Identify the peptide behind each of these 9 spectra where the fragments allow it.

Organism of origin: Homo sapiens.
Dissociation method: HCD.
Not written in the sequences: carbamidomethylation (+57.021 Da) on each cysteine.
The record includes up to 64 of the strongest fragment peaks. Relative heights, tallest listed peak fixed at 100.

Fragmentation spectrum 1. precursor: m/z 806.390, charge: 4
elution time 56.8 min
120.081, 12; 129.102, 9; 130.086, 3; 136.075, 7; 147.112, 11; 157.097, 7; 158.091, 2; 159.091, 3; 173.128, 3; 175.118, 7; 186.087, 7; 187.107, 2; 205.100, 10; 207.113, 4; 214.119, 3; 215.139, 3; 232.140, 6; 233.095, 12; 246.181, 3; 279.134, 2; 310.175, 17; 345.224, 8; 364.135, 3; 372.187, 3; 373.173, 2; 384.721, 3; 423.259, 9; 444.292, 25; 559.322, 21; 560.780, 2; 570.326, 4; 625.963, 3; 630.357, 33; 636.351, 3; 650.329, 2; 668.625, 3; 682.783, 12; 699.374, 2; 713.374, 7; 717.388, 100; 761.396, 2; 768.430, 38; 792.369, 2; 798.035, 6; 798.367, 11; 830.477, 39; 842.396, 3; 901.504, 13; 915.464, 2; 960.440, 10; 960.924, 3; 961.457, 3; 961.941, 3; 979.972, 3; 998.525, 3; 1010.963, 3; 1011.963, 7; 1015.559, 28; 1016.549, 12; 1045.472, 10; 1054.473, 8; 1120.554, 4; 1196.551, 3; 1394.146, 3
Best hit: PEEDLKRTMM(+15.99)ACGGSIQTSVNALSADVLGR
Match probability: 50%
Also possible: PEEDLKRTM(+15.99)MACGGSIQTSVNALSADVLGR [35%]
Peak identities, assuming the first: {"158.091": "y1-NH3", "175.118": "y1", "186.087": "int NA", "187.107": "int SV", "205.100": "int TM-CO", "214.119": "int VN", "232.140": "y2", "233.095": "int TM", "345.224": "y3", "372.187": "int SVNA", "373.173": "int SADV", "444.292": "y4", "559.322": "y5", "630.357": "y6", "699.374": "y7-H2O", "717.388": "y7", "798.367": "b22³⁺", "830.477": "y8", "901.504": "y9", "960.924": "b17²⁺", "979.972": "y20-NH3²⁺", "998.525": "y10-NH3", "1015.559": "y10"}

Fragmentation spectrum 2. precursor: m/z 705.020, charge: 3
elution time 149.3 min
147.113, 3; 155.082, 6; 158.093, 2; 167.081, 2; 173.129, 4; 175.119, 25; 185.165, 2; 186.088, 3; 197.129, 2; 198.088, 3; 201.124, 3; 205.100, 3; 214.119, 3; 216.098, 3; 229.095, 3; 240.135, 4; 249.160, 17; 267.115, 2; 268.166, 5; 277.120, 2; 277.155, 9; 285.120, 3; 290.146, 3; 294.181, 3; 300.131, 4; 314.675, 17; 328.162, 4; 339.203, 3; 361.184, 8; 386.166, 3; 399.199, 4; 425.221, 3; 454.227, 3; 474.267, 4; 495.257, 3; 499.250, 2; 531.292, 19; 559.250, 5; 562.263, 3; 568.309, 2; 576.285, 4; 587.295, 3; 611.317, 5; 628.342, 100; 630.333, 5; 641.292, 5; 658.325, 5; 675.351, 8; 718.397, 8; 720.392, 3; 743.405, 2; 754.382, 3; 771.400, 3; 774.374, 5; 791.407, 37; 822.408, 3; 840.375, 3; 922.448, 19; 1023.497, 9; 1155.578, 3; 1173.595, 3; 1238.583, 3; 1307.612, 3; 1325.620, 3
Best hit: LYANNVLSGGTTMYPGIADR
Match probability: 99%
Peak identities: {"155.082": "int PG", "158.093": "y1-NH3", "173.129": "int LS-CO", "175.119": "y1", "186.088": "int AN", "198.088": "int GGT-H2O", "201.124": "int LS", "214.119": "int NV", "216.098": "int GGT", "229.095": "int NN", "249.160": "a2", "268.166": "int PGI", "277.155": "b2", "290.146": "y2", "300.131": "int ANN", "314.675": "y6²⁺", "328.162": "int NNV", "339.203": "int PGIA", "361.184": "y3", "399.199": "int ANNV", "454.227": "int PGIAD", "474.267": "y4", "531.292": "y5", "559.250": "b5-NH3", "576.285": "b5", "611.317": "y6-NH3", "628.342": "y6", "658.325": "b6-NH3", "675.351": "b6", "771.400": "b7-NH3", "774.374": "y7-NH3", "791.407": "y7", "922.448": "y8", "1023.497": "y9", "1173.595": "b12-H2O", "1238.583": "y12", "1307.612": "y13-H2O", "1325.620": "y13"}

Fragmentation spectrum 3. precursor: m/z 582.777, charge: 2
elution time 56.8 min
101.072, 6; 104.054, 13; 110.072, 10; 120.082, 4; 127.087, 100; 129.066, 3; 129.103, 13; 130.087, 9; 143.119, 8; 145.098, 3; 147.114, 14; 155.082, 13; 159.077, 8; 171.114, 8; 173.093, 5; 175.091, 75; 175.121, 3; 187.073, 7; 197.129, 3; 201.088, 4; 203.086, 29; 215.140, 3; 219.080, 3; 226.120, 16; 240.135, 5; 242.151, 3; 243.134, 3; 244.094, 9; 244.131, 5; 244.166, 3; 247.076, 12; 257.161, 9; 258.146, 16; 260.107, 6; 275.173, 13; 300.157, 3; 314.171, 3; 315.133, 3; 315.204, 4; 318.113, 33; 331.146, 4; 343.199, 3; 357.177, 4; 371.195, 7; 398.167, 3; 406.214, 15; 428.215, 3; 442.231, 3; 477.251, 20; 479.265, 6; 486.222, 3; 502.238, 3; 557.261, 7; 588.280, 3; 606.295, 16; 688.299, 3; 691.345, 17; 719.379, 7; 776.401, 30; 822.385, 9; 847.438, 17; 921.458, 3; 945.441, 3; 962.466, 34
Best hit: AMDAGLEAMQK
Match probability: 99%
Peak identities: {"101.072": "imm. Q", "104.054": "imm. M", "129.066": "int AG", "129.103": "y1-H2O", "130.087": "y1-NH3", "143.119": "int GL-CO", "147.114": "y1", "159.077": "int DA-CO", "171.114": "int GL", "173.093": "int EA-CO", "175.091": "a2", "187.073": "int DA", "201.088": "int EA", "203.086": "b2", "215.140": "int LE-CO", "219.080": "int MD-CO", "242.151": "int AGL", "243.134": "int LE", "244.094": "int DAG", "247.076": "int MD", "257.161": "y2-H2O", "258.146": "y2-NH3", "260.107": "int MQ", "275.173": "y2", "300.157": "int GLE", "314.171": "int LEA", "318.113": "b3", "331.146": "int AMQ", "357.177": "int DAGL", "371.195": "int AGLE", "406.214": "y3", "477.251": "y4", "588.280": "y5-H2O", "606.295": "y5", "688.299": "b7", "719.379": "y6", "776.401": "y7", "847.438": "y8", "945.441": "y9-NH3", "962.466": "y9"}

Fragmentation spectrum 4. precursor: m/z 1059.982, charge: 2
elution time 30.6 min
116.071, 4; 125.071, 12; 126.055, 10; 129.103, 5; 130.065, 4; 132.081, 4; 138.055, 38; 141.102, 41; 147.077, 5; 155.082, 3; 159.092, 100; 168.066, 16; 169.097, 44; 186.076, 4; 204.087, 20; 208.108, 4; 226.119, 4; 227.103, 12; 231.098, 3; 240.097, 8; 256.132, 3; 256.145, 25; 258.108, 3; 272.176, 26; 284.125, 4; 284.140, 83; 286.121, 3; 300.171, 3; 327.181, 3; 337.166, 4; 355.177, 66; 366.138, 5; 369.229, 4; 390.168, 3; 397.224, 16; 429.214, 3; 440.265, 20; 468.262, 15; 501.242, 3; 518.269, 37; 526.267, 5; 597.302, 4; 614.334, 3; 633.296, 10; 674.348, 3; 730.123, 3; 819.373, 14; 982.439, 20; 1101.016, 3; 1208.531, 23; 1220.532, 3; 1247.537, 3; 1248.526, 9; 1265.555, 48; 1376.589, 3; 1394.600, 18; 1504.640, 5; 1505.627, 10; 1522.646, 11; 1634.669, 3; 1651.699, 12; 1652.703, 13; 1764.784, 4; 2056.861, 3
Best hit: APWIEQEGPEYWDLQ(+0.98)TR
Match probability: 80%
Peak identities: {"141.102": "a2", "155.082": "int GP", "159.092": "imm. W", "169.097": "b2", "227.103": "int PE", "231.098": "int Q(+0.98)T", "240.097": "int EQ-H2O", "256.145": "int PW-CO", "258.108": "int EQ", "272.176": "int WI-CO", "284.125": "int EGP", "284.140": "int PW", "300.171": "int WI", "327.181": "a3", "337.166": "b3-H2O", "355.177": "b3", "390.168": "int PEY", "397.224": "int PWI", "429.214": "int WIE", "440.265": "a4", "468.262": "b4", "526.267": "int PWIE", "597.302": "b5", "633.296": "y10²⁺", "1265.555": "y10", "1376.589": "y11-H2O", "1394.600": "y11", "1505.627": "y12-NH3", "1634.669": "y13-NH3", "1651.699": "y13", "1652.703": "y13 M+1", "1764.784": "y14"}

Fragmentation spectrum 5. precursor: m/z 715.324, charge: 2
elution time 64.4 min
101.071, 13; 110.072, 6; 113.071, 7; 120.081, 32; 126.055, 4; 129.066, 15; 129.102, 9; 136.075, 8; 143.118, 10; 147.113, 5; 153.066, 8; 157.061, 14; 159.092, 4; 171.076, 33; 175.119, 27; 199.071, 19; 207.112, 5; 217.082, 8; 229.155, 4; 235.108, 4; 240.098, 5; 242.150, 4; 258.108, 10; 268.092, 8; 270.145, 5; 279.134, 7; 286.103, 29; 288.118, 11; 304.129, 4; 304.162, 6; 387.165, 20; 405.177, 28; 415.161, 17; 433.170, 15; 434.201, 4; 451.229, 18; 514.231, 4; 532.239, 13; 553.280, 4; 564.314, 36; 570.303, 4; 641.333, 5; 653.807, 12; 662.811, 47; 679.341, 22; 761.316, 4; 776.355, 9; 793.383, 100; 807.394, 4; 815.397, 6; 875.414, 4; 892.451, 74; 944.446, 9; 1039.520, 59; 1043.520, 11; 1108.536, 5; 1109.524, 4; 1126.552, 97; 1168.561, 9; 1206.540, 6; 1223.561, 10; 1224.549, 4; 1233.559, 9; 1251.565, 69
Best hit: (+42.01)-M(+15.99)NSFVNDIFER
Match probability: 99%
Peak identities: {"120.081": "imm. F", "175.119": "y1", "207.112": "int SF-CO", "235.108": "int SF", "240.098": "b2-CH4SO", "304.162": "y2", "434.201": "y3-NH3", "451.229": "y3", "564.314": "y4", "679.341": "y5", "776.355": "y6-NH3", "793.383": "y6", "892.451": "y7", "1039.520": "y8", "1108.536": "y9-H2O", "1109.524": "y9-NH3", "1126.552": "y9", "1223.561": "y10-NH3"}

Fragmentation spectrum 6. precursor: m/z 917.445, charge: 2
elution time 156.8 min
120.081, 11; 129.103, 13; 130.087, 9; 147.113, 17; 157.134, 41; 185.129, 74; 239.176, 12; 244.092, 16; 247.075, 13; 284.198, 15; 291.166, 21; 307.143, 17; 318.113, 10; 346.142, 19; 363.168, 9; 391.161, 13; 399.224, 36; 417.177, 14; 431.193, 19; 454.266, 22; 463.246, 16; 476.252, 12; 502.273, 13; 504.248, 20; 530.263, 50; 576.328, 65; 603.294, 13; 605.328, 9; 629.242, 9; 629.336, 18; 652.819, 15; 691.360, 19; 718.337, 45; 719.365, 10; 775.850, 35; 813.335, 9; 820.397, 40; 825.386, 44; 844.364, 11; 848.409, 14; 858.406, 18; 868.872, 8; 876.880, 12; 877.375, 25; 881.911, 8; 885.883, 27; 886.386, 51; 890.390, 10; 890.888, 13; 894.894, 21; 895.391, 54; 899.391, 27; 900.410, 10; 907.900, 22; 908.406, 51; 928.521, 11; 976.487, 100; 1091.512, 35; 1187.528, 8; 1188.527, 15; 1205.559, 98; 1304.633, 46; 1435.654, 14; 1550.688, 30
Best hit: ALVDMVNDGVEDLRCK
Match probability: 99%
Peak identities: {"129.103": "y1-H2O", "130.087": "y1-NH3", "147.113": "y1", "157.134": "a2", "185.129": "b2", "247.075": "int DM", "284.198": "b3", "307.143": "y2", "346.142": "int VDM", "399.224": "b4", "463.246": "y3", "502.273": "a5", "530.263": "b5", "576.328": "y4", "629.336": "b6", "652.819": "y11²⁺", "691.360": "y5", "718.337": "y12²⁺", "775.850": "y13²⁺", "820.397": "y6", "825.386": "y14²⁺", "858.406": "b8", "976.487": "y8", "1091.512": "y9", "1188.527": "y10-NH3", "1205.559": "y10", "1304.633": "y11", "1435.654": "y12", "1550.688": "y13"}

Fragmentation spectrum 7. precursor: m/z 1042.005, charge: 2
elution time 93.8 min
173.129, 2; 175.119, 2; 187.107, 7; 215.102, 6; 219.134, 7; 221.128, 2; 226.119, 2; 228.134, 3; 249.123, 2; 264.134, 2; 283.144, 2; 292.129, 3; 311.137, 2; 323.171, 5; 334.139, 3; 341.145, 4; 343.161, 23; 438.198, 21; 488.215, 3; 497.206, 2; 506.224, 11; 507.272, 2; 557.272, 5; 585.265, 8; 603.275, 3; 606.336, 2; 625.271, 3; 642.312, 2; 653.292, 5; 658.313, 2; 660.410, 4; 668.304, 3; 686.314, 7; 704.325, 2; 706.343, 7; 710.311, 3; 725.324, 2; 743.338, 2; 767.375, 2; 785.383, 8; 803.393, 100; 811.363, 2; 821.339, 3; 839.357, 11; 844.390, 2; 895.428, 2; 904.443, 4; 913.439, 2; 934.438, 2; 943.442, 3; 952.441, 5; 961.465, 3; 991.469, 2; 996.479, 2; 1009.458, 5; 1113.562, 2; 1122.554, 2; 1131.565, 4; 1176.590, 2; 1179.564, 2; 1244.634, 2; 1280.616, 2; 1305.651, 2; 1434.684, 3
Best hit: DVQYFGEIGLGTPPQN(+0.98)FTV
Match probability: 60%
Also possible: DVQYFGEIGLGTPPQ(+0.98)NFTV [40%]
Peak identities, assuming the first: {"187.107": "a2", "215.102": "b2", "219.134": "y2", "221.128": "int FT-CO", "226.119": "int PQ", "228.134": "int VQ", "249.123": "int FT", "264.134": "int QY-CO", "283.144": "int YF-CO", "292.129": "int QY", "311.137": "int YF", "323.171": "int PPQ", "334.139": "int FGE", "341.145": "int PQN(+0.98)", "343.161": "b3", "438.198": "int PPQN(+0.98)", "488.215": "b4-H2O", "497.206": "int YFGE", "506.224": "b4", "585.265": "int PPQN(+0.98)F", "653.292": "b5", "686.314": "int PPQN(+0.98)FT", "706.343": "y6", "710.311": "b6", "785.383": "y7-H2O", "803.393": "y7", "811.363": "a7", "821.339": "b7-H2O", "839.357": "b7", "904.443": "y8", "934.438": "b8-H2O", "943.442": "y9-H2O", "952.441": "b8", "961.465": "y9", "1009.458": "b9", "1113.562": "y11-H2O", "1122.554": "b10", "1131.565": "y11", "1179.564": "b11", "1280.616": "b12"}

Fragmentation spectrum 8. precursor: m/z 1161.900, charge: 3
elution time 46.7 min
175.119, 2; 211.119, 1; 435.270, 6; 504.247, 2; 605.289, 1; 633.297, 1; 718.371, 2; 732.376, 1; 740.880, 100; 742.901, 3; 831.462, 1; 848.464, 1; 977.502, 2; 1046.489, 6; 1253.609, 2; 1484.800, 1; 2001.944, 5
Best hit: EIDSLYEGIDFYTSITRARFEELNADLFR
Match probability: 60%
Peak identities: {"175.119": "y1", "435.270": "y3", "740.880": "y12²⁺", "848.464": "y7", "977.502": "y8", "1253.609": "y10"}

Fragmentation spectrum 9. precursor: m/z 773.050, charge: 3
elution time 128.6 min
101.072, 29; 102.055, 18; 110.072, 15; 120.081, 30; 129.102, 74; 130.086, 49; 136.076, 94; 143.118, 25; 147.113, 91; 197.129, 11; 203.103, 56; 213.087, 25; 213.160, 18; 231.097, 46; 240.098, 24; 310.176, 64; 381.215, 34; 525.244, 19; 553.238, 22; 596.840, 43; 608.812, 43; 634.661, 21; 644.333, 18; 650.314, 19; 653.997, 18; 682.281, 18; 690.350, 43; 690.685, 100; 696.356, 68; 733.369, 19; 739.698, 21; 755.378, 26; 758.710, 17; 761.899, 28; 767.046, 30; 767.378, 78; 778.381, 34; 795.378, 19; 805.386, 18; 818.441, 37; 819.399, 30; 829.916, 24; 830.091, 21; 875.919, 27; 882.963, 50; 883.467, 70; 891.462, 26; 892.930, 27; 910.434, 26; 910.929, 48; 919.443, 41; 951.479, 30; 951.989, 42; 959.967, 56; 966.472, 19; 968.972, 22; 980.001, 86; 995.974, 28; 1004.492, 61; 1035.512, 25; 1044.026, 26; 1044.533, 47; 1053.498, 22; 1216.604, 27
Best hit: TEQGHELSNEERNLLSVAYK
Match probability: 99%
Peak identities: {"101.072": "imm. Q", "102.055": "imm. E", "110.072": "imm. H", "129.102": "y1-H2O", "130.086": "y1-NH3", "136.076": "imm. Y", "147.113": "y1", "203.103": "a2", "213.087": "b2-H2O", "231.097": "b2", "310.176": "y2", "381.215": "y3", "525.244": "a5", "553.238": "b5", "596.840": "y10²⁺", "682.281": "b6", "696.356": "y18³⁺", "761.899": "y13²⁺", "767.046": "precursor-H2O³⁺", "767.378": "precursor-NH3³⁺", "818.441": "y14²⁺", "875.919": "b15²⁺", "882.963": "y15²⁺", "883.467": "y15²⁺ M+1", "910.434": "b16-H2O²⁺", "910.929": "b16-NH3²⁺", "919.443": "b16²⁺", "951.479": "y16²⁺", "951.989": "y16²⁺ M+1", "959.967": "b17-H2O²⁺", "968.972": "b17²⁺", "980.001": "y17²⁺", "995.974": "b18-NH3²⁺", "1004.492": "b18²⁺", "1035.512": "y18-NH3²⁺", "1044.026": "y18²⁺", "1044.533": "y18²⁺ M+1"}